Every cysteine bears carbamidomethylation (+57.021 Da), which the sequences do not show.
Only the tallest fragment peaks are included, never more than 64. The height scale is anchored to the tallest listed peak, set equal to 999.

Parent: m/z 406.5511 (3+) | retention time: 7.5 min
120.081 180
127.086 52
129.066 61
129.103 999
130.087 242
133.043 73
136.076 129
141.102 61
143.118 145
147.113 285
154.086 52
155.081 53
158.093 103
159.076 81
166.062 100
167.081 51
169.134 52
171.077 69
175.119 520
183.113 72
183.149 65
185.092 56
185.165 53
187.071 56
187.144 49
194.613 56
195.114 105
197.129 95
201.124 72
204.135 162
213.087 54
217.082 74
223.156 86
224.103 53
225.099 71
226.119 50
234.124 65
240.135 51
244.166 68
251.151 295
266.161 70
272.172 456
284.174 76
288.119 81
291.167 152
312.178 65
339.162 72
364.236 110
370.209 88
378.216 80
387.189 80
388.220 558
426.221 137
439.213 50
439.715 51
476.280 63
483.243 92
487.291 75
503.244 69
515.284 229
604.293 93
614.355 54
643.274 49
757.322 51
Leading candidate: KVTGEVTDPSGK [99%]
Mods: none; Precursor mass error: +1.3 ppm; Backbone bonds with an ion: 7 of 11; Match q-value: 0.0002; Source protein: Oxysterol-binding protein 1 (OSBP, P22059); Location: 626-637; Observed mass: 1216.631 Da; Order taken from the database: K1-E5
Explained peaks:
y1-H2O 129.103
y1-NH3 130.087
y1 147.113
y4++ 194.613
y2 204.135
internal TGE 288.119
y3 291.167
y4-H2O 370.209
internal VTGE 387.189
y4 388.220
a5 487.291
y5 503.244
b5 515.284
y6 604.293
b6 614.355

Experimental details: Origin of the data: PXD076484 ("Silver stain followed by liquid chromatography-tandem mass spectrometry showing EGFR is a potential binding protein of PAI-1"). The sample is from Homo sapiens. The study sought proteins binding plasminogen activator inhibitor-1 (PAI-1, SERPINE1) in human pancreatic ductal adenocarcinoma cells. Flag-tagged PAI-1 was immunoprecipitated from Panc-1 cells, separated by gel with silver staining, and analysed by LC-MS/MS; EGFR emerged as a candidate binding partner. Sample details: strain: Panc-1; material: pancreatic ductal adenocarcinoma cells; treatment: pull-down with bait Flag-PAI-1; extract: anti-Flag immunoprecipitate. Proteolysis was carried out with trypsin. Note that the data were acquired on Q Exactive Plus with HCD fragmentation.